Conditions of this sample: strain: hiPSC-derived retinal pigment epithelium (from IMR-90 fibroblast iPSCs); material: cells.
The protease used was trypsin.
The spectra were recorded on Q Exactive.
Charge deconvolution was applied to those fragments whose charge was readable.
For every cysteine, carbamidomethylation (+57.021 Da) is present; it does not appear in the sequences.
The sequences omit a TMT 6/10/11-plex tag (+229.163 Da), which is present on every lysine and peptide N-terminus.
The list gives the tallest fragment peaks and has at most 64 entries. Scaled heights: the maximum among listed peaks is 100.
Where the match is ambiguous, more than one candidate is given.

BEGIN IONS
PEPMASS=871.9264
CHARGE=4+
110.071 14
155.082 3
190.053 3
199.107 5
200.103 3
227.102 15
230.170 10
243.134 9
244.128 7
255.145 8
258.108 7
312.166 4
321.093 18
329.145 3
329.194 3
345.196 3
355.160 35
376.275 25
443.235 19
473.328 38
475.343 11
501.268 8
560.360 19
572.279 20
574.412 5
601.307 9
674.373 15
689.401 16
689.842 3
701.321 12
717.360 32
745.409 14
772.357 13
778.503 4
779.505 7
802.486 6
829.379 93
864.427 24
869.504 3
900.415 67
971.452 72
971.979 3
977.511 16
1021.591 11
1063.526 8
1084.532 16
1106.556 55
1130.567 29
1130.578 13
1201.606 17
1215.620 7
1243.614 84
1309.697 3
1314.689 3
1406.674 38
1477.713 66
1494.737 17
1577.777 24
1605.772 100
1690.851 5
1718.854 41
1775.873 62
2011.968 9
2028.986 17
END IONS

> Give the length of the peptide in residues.
Peptide length = 32 residues.

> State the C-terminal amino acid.
Residue: arginine (R).

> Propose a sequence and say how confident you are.
DSLGDFIEHYAQLGPSSPEQLAAGAEEGGGPR
Confidence in the match: near certain, 99%

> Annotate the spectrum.
329.194 = y3+ +GPR | 443.235 = y5+ +GG | 572.279 = y6+ +E | 701.321 = y7+ +E | 772.357 = y8+ +A | 829.379 = y9+ +G | 900.415 = y10+ +A | 971.452 = y11+ +A | 1084.532 = y12+ +L | 345.196 = b1+ +D | 717.360 = b5+ | 864.427 = b6+ +F | 977.511 = b7+ +I | 1106.556 = b8+ +E | 1243.614 = b9+ +H | 1406.674 = b10+ +Y | 1477.713 = b11+ +A | 1605.772 = b12+ +Q | 1718.854 = b13+ +L | 1775.873 = b14+ +G | 255.145 = y2-NH3+ | 312.166 = y3-NH3+ | 971.979 = b16-NH3++ | 2028.986 = b17-H2O+ | 1063.526 = b18-H2O++ | 1215.620 = a9+ | 1577.777 = a12+ | 1690.851 = a13+ | 155.082 = GP internal | 199.107 = PE-CO internal | 200.103 = AQ internal | 227.102 = PE internal | 243.134 = IE internal | 258.108 = EQ internal | 329.145 = GPSS internal | 355.160 = PEQ internal | 110.071 = immonium H | 230.170 = whole tag

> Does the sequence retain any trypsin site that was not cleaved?
Missed sites: 0.

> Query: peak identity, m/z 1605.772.
The signal at m/z 1605.772 corresponds to b12+, namely the first 12 residues (DSLGDFIEHYAQ), charge 1+.

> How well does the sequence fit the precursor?
The mass error is +0.6 ppm, as the calculated m/z is 871.9259.

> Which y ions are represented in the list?
y3, y5, y6, y7, y8, y9, y10, y11 and y12.